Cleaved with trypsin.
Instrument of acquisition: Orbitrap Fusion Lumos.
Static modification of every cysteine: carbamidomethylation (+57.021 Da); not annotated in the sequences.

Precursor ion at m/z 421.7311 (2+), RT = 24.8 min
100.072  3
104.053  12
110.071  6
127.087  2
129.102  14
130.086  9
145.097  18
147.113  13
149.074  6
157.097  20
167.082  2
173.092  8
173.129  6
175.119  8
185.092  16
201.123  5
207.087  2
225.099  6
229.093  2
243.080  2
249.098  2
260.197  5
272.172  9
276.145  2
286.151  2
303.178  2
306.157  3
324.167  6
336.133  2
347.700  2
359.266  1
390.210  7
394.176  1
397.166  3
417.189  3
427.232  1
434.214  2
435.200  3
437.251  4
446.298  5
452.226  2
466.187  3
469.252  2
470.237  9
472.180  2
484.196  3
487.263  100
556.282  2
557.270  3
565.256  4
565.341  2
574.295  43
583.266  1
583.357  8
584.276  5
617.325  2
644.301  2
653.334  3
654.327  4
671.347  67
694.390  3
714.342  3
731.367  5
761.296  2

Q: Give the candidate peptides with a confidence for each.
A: MQHSVIK (confident, 99%)

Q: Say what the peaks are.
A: {"104.053": "Imm-M", "110.071": "Imm-H", "129.102": "y1-H2O", "130.086": "y1-NH3", "147.113": "y1", "243.080": "b2-NH3", "260.197": "y2", "347.700": "y6-NH3 2+", "359.266": "y3", "397.166": "b3", "446.298": "y4", "466.187": "b4-H2O", "484.196": "b4", "565.256": "b5-H2O", "565.341": "y5-H2O", "583.266": "b5", "583.357": "y5", "694.390": "y6-NH3"}